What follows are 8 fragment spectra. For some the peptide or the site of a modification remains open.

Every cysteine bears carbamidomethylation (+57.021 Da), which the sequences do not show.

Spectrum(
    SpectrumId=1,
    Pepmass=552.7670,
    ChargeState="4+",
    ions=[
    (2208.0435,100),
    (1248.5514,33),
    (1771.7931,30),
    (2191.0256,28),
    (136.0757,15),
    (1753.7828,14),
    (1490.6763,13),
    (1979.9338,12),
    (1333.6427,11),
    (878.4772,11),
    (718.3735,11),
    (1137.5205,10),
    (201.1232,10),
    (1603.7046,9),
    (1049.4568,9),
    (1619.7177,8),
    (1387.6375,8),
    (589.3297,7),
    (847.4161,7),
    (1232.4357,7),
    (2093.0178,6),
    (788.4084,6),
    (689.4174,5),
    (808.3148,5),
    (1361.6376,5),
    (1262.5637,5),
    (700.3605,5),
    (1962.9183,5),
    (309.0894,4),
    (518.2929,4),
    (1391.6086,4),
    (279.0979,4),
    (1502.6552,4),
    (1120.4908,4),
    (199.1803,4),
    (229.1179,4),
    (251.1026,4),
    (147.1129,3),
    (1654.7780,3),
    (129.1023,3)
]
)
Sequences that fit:
1. DLAQINDLQAQLEEANKEK, carrying a calcium ion in place of two protons (+37.947 Da) at an undetermined site | fairly high, 90%
Fragment matches: 147.1129 -> y1; 518.2929 -> y4; 589.3297 -> y5; 718.3735 -> y6; 847.4161 -> y7; 1979.9338 -> y17; 2093.0178 -> y18; 229.1179 -> b2; 808.3148 -> b7; 1049.4568 -> b9; 1120.4908 -> b10; 1248.5514 -> b11; 1361.6376 -> b12; 1490.6763 -> b13; 1619.7177 -> b14; 129.1023 -> y1-H2O; 700.3605 -> y6-H2O; 1962.9183 -> y17-NH3; 201.1232 -> a2; 1333.6427 -> a12; 2208.0435 -> p

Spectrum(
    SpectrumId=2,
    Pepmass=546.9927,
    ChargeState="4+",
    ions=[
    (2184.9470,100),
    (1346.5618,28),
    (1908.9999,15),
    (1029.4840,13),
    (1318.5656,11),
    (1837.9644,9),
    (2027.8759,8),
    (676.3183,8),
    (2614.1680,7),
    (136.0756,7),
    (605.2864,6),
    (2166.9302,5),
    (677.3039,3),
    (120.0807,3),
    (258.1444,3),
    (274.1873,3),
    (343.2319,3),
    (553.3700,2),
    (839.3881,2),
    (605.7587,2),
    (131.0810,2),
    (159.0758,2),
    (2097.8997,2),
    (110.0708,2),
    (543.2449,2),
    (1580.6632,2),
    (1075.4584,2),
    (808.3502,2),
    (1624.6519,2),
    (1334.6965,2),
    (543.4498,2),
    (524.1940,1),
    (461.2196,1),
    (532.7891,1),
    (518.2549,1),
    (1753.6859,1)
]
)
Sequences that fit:
1. SADESGQALLAAGHYASDEVR plus a calcium ion in place of two protons (+37.947 Da), site not determined | low, 40%
2. anything else | low, 60%
Fragment matches: 274.1873 -> y2; 518.2549 -> y4; 605.2864 -> y5; 676.3183 -> y6; 839.3881 -> y7; 2097.8997 -> y20; 159.0758 -> b2; 1346.5618 -> b14; 1580.6632 -> b16; 131.0810 -> a2; 1318.5656 -> a14; 2184.9470 -> p; 110.0708 -> H immonium; 136.0756 -> Y immonium

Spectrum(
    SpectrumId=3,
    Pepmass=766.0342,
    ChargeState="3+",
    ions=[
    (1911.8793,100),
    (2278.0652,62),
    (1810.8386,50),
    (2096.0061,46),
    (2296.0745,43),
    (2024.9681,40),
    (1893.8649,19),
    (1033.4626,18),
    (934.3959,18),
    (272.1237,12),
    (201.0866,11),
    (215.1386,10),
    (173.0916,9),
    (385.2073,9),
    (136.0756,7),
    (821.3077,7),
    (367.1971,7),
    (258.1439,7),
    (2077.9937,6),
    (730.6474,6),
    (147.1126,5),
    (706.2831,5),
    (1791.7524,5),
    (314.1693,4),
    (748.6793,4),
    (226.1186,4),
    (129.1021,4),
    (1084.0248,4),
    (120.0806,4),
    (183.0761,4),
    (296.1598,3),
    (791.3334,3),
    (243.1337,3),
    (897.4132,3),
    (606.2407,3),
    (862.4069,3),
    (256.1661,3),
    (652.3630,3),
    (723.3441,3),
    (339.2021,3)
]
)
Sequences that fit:
1. EAALTSEEVGADLEQVEVLQK and a calcium ion in place of two protons (+37.947 Da), position not fixed by the fragments | low, 40%
2. anything else | low, 60%
Fragment matches: 147.1126 -> y1; 862.4069 -> y15++; 1810.8386 -> y16; 1911.8793 -> y17; 2024.9681 -> y18; 2096.0061 -> y19; 1084.0248 -> y20++; 201.0866 -> b2; 272.1237 -> b3; 385.2073 -> b4; 129.1021 -> y1-H2O; 258.1439 -> y2-NH3; 897.4132 -> y16-NH3++; 1893.8649 -> y17-H2O; 2077.9937 -> y19-H2O; 183.0761 -> b2-H2O; 367.1971 -> b4-H2O; 1791.7524 -> b17-H2O; 173.0916 -> a2; 2296.0745 -> p; 215.1386 -> internal-LT; 243.1337 -> internal-LE; 256.1661 -> internal-AAL

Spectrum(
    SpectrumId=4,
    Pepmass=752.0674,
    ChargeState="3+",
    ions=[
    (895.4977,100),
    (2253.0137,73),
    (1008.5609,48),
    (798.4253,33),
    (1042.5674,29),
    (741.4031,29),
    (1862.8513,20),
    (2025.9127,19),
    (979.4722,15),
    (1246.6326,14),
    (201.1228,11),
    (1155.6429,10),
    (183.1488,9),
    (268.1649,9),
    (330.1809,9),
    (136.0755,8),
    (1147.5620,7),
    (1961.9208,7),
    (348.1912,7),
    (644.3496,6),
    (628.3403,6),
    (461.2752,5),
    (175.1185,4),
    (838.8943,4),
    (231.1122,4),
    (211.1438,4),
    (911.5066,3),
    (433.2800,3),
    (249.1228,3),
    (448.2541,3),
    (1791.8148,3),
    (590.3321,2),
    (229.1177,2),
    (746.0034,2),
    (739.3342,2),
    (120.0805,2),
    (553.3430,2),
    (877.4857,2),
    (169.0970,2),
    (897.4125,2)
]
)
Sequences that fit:
1. ASPS[+27.9949]PTDPVVPAVPIGPPPAGFR | very low, 10%
2. AS[+27.9949]PSPTDPVVPAVPIGPPPAGFR | very low, 10%
3. ASPSPT[+27.9949]DPVVPAVPIGPPPAGFR | very low, 10%
4. anything else | medium, 70%
These differ only in where the modification sits.
Fragment matches (first sequence): 175.1185 -> y1; 644.3496 -> y6; 741.4031 -> y7; 798.4253 -> y8; 911.5066 -> y9; 1008.5609 -> y10; 979.4722 -> b10; 1147.5620 -> b12; 1246.6326 -> b13; 268.1649 -> internal-VPA; 120.0805 -> F immonium

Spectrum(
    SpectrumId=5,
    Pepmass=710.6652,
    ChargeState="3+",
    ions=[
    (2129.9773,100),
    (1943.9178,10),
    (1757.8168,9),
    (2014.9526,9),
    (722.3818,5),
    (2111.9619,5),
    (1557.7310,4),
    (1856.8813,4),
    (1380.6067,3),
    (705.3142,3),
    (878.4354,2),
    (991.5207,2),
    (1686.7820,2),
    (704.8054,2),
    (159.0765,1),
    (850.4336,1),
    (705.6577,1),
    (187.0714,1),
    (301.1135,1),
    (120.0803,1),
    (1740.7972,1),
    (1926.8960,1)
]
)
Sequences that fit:
1. DASVAEAWLLGQEPYLSSR, carrying a calcium ion in place of two protons (+37.947 Da) at an undetermined site | low, 40%
2. anything else | low, 60%
Fragment matches: 722.3818 -> y6; 1686.7820 -> y14; 1757.8168 -> y15; 1856.8813 -> y16; 1943.9178 -> y17; 2014.9526 -> y18; 187.0714 -> b2; 1740.7972 -> y15-NH3; 1926.8960 -> y17-NH3; 159.0765 -> a2; 2129.9773 -> p

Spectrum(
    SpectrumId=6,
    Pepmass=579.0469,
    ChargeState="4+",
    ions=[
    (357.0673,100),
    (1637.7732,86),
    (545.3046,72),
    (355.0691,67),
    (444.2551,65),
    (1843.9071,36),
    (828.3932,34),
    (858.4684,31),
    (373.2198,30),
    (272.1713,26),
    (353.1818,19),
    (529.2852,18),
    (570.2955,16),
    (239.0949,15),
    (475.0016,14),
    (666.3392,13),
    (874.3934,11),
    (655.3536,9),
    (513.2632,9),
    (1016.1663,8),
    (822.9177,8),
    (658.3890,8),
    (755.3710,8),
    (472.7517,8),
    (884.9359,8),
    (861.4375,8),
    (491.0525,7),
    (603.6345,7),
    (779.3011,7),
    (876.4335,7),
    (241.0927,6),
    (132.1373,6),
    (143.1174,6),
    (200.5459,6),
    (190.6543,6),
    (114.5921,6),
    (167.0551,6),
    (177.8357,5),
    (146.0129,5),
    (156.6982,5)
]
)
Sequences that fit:
1. EGLAVAEEALVDHVAELTATPR and a sodium ion in place of a proton (+21.982 Da), position not fixed by the fragments | low, 40%
2. anything else | low, 60%
Fragment matches: 272.1713 -> y2; 373.2198 -> y3; 444.2551 -> y4; 545.3046 -> y5; 658.3890 -> y6; 858.4684 -> y8; 1843.9071 -> y17; 828.3932 -> b16++; 884.9359 -> b17++; 353.1818 -> b4-H2O; 874.3934 -> b9-H2O; 1637.7732 -> b16-H2O

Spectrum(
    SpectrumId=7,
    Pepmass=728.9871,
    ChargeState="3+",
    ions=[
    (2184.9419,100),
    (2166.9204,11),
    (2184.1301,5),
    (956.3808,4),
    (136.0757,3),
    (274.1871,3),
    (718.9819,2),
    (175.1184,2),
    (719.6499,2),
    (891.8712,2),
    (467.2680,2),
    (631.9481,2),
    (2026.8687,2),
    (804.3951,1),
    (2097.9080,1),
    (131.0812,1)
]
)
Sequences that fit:
1. SADESGQALLAAGHYASDEVR plus a calcium ion in place of two protons (+37.947 Da), site not determined | low, 40%
2. anything else | low, 60%
Fragment matches: 175.1184 -> y1; 274.1871 -> y2; 2026.8687 -> y19; 2097.9080 -> y20; 891.8712 -> b18++; 956.3808 -> b19++; 131.0812 -> a2; 2184.9419 -> p; 136.0757 -> Y immonium

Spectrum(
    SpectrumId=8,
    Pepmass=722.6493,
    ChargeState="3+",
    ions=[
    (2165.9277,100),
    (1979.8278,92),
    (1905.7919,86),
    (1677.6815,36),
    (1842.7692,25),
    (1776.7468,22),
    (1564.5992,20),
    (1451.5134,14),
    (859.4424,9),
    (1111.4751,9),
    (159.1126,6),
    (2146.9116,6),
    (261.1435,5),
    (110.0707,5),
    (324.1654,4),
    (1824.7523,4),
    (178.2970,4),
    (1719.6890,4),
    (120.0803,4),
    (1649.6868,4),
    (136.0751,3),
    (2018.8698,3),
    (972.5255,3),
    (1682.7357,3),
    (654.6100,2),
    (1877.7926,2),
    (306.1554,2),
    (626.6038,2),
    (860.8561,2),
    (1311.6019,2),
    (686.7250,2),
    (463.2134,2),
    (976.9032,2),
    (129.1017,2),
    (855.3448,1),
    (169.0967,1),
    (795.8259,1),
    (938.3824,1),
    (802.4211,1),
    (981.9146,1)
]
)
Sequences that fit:
1. SVHCQAGDTVGEGDLLVELE plus a calcium ion in place of two protons (+37.947 Da), site not determined | fairly high, 90%
Fragment matches: 261.1435 -> y2; 1111.4751 -> y10; 1311.6019 -> y12; 1682.7357 -> y16; 1842.7692 -> y17; 1979.8278 -> y18; 324.1654 -> b3; 855.3448 -> b8; 1451.5134 -> b14; 1564.5992 -> b15; 1677.6815 -> b16; 1776.7468 -> b17; 1905.7919 -> b18; 2018.8698 -> b19; 1824.7523 -> y17-H2O; 169.0967 -> b2-H2O; 306.1554 -> b3-H2O; 938.3824 -> b9-H2O; 159.1126 -> a2; 1649.6868 -> a16; 1877.7926 -> a18; 2165.9277 -> p; 110.0707 -> H immonium

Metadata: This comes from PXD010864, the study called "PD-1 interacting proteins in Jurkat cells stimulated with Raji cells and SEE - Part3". The sample was obtained from Homo sapiens. Affinity purification-mass spectrometry of Twin-Strep-tagged PD-1 expressed in Jurkat T cells to define the PD-1 interactome after contact with Raji B cells, with or without PD-L1 and the superantigen SEE. Cells were lysed before or 2 and 5 min after contact, with untagged PD-1 Jurkat cells as specificity controls, in three biological replicates. The runs here are peak lists from data-dependent runs used for spectral library building. Proteins were proteolysed with trypsin. Tandem mass spectra were obtained on Orbitrap Fusion Lumos. The software merged each recognised isotope cluster into one peak at charge 1.